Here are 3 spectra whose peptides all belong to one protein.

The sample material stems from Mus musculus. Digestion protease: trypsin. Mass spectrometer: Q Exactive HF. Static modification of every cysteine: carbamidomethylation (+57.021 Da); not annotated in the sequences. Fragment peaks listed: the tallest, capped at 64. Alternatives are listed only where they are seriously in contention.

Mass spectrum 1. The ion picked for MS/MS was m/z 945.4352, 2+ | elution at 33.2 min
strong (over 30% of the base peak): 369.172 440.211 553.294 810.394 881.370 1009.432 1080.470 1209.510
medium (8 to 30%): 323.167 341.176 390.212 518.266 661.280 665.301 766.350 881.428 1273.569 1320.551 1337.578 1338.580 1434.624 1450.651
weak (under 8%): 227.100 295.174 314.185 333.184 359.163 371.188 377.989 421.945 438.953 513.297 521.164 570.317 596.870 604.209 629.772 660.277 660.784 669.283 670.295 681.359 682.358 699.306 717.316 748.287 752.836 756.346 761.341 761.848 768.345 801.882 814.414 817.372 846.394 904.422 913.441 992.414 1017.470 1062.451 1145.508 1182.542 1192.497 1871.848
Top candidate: (-17.03)-QGTVALQEAQDTM(+15.99)QGTGR (prob. 98%)
Interpreted peaks: 333.184 = y3; 369.172 = b4; 371.188 = LQE internal; 390.212 = y4; 440.211 = b5; 518.266 = y5; 553.294 = b6; 660.277 = y12-H2O^2; 660.784 = y12-NH3^2; 661.280 = y12-NH3^2 isotope; 665.301 = y6; 669.283 = y12^2; 681.359 = b7; 717.316 = y13-NH3^2; 752.836 = y14-NH3^2; 761.341 = y14^2; 761.848 = y14^2 isotope; 766.350 = y7; 801.882 = y15-H2O^2; 810.394 = b8; 817.372 = y8-CH4SO; 881.370 = y8; 881.428 = b9; 992.414 = y9-NH3; 1009.432 = y9; 1062.451 = y10-H2O; 1080.470 = y10; 1145.508 = y11-CH4SO; 1192.497 = y11-NH3; 1209.510 = y11; 1273.569 = y12-CH4SO; 1320.551 = y12-NH3; 1337.578 = y12; 1338.580 = y12 isotope; 1450.651 = y13

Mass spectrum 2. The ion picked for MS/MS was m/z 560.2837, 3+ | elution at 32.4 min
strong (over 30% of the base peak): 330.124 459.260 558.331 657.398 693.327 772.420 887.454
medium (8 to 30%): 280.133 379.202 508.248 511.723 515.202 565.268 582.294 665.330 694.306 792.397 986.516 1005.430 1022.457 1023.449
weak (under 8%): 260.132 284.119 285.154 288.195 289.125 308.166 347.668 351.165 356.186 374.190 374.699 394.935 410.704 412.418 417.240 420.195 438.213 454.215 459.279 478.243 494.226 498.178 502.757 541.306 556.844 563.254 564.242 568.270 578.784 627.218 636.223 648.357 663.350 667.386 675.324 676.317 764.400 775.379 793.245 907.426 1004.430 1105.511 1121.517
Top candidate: AHAVEGQVDDVVGNLR (prob. 99%)
Interpreted peaks: 280.133 = b3; 285.154 = GQV internal; 330.124 = VDD internal; 379.202 = b4; 454.215 = b9^2; 459.260 = y4; 508.248 = b5; 511.723 = b10^2; 541.306 = y5-NH3; 558.331 = y5; 565.268 = b6; 657.398 = y6; 665.330 = a7; 675.324 = b7-H2O; 693.327 = b7; 764.400 = a8; 772.420 = y7; 775.379 = b8-NH3; 792.397 = b8; 887.454 = y8; 907.426 = b9; 986.516 = y9; 1004.430 = b10-H2O; 1005.430 = b10-NH3; 1022.457 = b10; 1121.517 = b11

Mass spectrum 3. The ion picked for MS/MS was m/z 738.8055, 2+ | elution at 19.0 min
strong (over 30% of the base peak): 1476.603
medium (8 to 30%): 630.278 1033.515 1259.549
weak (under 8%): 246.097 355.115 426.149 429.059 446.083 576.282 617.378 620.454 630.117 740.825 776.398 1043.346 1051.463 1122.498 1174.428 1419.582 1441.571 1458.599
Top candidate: GCHACDCSILGAR (prob. 99%)
Interpreted peaks: 355.115 = b3; 426.149 = b4; 630.278 = y11^2; 776.398 = y7; 1043.346 = b9-H2O; 1051.463 = y9; 1122.498 = y10; 1174.428 = b10; 1259.549 = y11; 1419.582 = y12; 1476.603 = precursor

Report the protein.
Laminin subunit beta-3 (Lamb3, Q61087).

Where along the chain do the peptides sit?
GCHACDCSILGAR (424-436), AHAVEGQVDDVVGNLR (969-984), QGTVALQEAQDTMQGTGR (985-1002).

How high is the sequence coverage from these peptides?
47 of its 1168 residues (4%).